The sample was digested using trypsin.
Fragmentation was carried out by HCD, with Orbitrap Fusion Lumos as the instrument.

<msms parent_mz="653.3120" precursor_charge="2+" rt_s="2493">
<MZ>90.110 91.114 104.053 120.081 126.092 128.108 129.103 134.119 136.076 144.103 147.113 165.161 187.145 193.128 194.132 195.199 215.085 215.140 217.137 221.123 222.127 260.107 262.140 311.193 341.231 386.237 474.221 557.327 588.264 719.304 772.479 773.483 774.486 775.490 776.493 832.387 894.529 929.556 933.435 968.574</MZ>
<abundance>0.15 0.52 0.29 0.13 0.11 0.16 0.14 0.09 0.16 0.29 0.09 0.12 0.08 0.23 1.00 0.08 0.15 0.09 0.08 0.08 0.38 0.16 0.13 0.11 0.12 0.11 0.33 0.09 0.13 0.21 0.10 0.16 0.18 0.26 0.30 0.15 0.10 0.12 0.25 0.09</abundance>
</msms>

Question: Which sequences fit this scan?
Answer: GAMLTIMNPDDK
Est. probability: 0.99
Other candidates: none in contention

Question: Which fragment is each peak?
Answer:
104.053 → imm M
129.103 → y1-H2O
147.113 → y1
260.107 → b3
262.140 → y2
474.221 → y4
588.264 → y5
719.304 → y6
832.387 → y7
933.435 → y8